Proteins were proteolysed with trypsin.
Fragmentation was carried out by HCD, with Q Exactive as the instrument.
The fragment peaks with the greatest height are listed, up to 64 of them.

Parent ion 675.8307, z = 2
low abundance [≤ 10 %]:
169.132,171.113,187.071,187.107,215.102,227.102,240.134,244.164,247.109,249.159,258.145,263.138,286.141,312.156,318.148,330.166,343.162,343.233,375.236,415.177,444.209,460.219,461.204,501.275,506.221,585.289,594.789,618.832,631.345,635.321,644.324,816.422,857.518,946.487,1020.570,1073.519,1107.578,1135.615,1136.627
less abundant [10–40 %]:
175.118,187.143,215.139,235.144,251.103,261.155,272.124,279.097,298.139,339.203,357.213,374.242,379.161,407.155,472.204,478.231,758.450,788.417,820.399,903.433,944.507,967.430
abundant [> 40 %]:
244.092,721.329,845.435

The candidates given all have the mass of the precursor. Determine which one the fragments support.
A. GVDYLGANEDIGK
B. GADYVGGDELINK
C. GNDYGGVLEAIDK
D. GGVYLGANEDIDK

B, i.e. GADYVGGDELINK. For the b and y ions, the match counts are 1 for A, 9 for B, 0 for C and 0 for D.

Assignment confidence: near certain, 99%
Explained peaks: {"y2": 261.16, "y3": 374.24, "y7": 788.42, "y8": 845.44, "y9": 944.51, "y10": 1107.58, "b3": 244.09, "b4": 407.16, "b5": 506.22, "y3-NH3": 357.21, "a4": 379.16, "a5": 478.23}